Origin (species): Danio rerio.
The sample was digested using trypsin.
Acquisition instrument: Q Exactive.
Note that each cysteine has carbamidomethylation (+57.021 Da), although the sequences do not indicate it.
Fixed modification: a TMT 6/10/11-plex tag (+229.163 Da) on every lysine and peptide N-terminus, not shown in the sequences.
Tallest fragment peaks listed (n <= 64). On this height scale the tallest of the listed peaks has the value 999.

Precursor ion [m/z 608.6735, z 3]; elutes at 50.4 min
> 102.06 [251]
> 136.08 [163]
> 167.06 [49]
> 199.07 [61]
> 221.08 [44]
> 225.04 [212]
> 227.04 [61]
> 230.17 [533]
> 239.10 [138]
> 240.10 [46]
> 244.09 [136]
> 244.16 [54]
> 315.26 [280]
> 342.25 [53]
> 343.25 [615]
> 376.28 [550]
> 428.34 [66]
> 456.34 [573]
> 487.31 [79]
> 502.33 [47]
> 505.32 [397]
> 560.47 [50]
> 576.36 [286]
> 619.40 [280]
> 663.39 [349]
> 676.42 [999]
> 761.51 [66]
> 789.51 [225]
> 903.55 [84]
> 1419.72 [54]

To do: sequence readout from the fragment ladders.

Precursor: m/z 608.6735; charge: 3+; neutral mass: 1822.999 Da.

The y series goes from the C-terminus, and its starting value is water plus a proton (19.018):
y1 376.28: +357.26 = K(+229.16)
y2 505.32: +129.04 = E
y3 576.36: +71.04 = A
y4 663.39: +87.03 = S
Intact peptide (MH+) less the final y ion: 1160.62 = a stretch of undetermined residues

With a proton (1.007) as the starting point, the b ladder from the N-terminus reads:
b1 343.25: +342.24 = L/I with the terminal +229.16
b2 456.34: +113.09 = L/I
b3 619.40: +163.06 = Y
b4 676.42: +57.02 = G
b5 789.51: +113.09 = L/I
b6 903.55: +114.04 = N

The complement of y 663.39 lies 258.07 from b 903.55: tentatively E + E

The steps fix LLYGLN[258.07 Da]SAEK, where a mass stands for residues that they leave open. Leu and Ile weigh the same, so both are written L.

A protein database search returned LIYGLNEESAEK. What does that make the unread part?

EE accounts for the 258.07 gap (calc. 258.085).
Calculated mass 1823.008 Da; observed 1822.999 Da.

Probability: 0.99
What each peak is: imm(E) = 102.06, imm(Y) = 136.08, cleaved tag = 230.17, internal NE = 244.09, y2-H2O^2 = 244.16, a1 = 315.26, b1 = 343.25, y1 = 376.28, a2 = 428.34, b2 = 456.34, y2-H2O = 487.31, y2 = 505.32, y3 = 576.36, b3 = 619.40, y4 = 663.39, b4 = 676.42, a5 = 761.51, b5 = 789.51, b6 = 903.55